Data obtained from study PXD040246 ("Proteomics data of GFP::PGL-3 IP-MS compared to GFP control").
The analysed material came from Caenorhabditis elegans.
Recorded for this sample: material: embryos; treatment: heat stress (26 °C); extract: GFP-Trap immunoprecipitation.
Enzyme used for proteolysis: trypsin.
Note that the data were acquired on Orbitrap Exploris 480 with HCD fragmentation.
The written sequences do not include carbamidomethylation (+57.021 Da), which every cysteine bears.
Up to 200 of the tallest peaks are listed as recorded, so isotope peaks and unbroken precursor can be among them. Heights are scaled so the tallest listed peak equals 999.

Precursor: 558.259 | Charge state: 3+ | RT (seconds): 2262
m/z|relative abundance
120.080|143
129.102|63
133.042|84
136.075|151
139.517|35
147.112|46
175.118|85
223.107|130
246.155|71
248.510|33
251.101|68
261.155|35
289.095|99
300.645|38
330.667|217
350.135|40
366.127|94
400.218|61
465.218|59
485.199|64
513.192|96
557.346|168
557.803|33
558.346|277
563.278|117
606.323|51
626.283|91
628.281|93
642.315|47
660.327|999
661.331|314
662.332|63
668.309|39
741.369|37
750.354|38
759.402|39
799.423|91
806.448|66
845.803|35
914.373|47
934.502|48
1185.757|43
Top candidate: YSDFICQVPSTEAR (99%)
Chemical formula: C72H109N19O25S | Monoisotopic mass: 1671.7563 Da | Matched intensity: 69% | Cleavages seen: 9 of 13 | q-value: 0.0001 | From protein: Dot/Icm T4SS effector (CELE_R05H10.3, G5EDL4) | Protein's organism: Caenorhabditis elegans | Observed mass: 1671.755 Da | Residues the ladder does not order: Y1-S2, C6-Q7, S10-E12
Peak annotations: 660.33 y6, 661.33 y6+i, 330.67 y6^2, 136.08 imm(Y), 120.08 imm(F), 223.11 a2, 563.28 y5, 289.10 internal CQ, 513.19 b4, 366.13 b3, 626.28 b5, 175.12 y1, 133.04 imm(C(cam)), 246.16 y2, 251.10 b2, 485.20 a4, 662.33 y6+2i, 642.32 y6-H2O, 914.37 b7, 350.14 internal SDF, 759.40 y7